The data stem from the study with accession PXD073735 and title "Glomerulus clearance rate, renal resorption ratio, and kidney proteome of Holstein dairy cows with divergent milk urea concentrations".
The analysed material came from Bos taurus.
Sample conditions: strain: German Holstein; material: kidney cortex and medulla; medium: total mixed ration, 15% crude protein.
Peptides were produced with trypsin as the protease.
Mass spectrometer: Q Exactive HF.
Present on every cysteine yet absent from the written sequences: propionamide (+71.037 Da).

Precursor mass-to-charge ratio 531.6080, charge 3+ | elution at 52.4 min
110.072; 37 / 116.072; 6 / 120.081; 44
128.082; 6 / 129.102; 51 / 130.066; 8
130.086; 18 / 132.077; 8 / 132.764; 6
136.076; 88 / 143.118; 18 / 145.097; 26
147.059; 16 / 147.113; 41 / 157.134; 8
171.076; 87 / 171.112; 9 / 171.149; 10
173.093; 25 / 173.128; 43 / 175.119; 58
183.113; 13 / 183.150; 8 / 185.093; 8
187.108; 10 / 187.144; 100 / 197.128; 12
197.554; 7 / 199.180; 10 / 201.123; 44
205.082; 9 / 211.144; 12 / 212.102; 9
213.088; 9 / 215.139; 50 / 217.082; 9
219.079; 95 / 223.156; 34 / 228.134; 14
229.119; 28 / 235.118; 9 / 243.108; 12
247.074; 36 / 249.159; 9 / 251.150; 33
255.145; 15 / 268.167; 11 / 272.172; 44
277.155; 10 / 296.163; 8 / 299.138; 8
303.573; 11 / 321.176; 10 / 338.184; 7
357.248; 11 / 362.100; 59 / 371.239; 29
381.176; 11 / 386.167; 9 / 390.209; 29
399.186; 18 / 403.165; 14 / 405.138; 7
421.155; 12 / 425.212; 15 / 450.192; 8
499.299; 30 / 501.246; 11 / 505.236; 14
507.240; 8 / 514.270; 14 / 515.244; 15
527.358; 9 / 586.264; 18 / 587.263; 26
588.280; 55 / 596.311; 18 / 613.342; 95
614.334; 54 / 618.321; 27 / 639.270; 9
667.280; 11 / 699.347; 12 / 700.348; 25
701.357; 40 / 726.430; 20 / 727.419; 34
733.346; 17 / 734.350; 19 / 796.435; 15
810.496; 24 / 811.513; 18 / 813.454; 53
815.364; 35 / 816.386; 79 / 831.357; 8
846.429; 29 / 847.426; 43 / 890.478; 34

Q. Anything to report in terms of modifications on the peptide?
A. The answer is no.

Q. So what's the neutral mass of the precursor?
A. 1591.802 Da; that is (m/z − 1.00728) times 3.

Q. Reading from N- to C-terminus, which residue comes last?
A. Arginine, symbol R.

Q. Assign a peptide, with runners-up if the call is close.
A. VECTYISINQVPR
Certainty: very high
Competing matches: nothing close

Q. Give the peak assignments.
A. 136.076 -> Imm-Y, 175.119 -> y1, 201.123 -> a2, 229.119 -> b2, 255.145 -> y2-NH3, 272.172 -> y2, 371.239 -> y3, 403.165 -> b3, 499.299 -> y4, 596.311 -> y5-NH3, 613.342 -> y5, 667.280 -> b5, 726.430 -> y6, 796.435 -> y7-NH3, 813.454 -> y7
Apparently also in the isolation window: DMDLYSYR/2 at m/z 531.73, with 247.074 -> b2, 338.184 -> y2, 362.100 -> b3, 425.212 -> y3, 588.280 -> y4, 701.357 -> y5, 816.386 -> y6